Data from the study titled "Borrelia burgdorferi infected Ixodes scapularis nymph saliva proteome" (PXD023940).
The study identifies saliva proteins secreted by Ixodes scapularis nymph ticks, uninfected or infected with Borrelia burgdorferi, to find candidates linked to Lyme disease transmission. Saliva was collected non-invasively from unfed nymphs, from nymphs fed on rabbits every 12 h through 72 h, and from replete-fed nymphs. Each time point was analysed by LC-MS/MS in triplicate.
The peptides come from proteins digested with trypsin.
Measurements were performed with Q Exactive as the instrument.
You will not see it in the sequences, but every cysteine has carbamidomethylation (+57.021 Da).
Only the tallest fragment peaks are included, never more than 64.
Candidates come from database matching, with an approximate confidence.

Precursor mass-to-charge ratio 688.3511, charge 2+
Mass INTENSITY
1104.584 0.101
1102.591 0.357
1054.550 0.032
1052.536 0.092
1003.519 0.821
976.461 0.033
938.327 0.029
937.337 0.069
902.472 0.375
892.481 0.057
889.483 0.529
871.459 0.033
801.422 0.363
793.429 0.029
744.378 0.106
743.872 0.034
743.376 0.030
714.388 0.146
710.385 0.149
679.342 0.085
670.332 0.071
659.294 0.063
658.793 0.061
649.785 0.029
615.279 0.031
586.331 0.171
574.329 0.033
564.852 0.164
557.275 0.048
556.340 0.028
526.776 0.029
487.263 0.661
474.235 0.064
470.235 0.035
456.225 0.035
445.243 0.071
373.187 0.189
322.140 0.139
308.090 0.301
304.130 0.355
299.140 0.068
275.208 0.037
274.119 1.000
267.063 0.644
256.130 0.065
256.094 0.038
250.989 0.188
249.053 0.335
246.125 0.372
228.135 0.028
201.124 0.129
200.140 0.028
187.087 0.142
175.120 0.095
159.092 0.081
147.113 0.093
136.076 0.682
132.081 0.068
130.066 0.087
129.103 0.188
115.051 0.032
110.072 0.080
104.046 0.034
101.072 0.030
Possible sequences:
1. SWVTTSQVPGGTR (0.99)
Formula: C59H94N18O20; Error: -1.1 ppm; Matched intensity: 49%; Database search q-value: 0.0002
Fragment ions: Q immonium = 101.07, int(GG) = 115.05, W immonium = 159.09, y1 = 175.12, int(QV-28) = 200.14, int(VT) = 201.12, int(QV) = 228.14, a2 = 246.13, b2 = 274.12, b3 = 373.19, b4-18 = 456.23, y5-17 = 470.24, b4 = 474.24, y5 = 487.26, b5-18 = 557.28, y6 = 586.33, prec-18^2 = 679.34, y7 = 714.39, y8 = 801.42, y9 = 902.47, y10 = 1003.52, y11 = 1102.59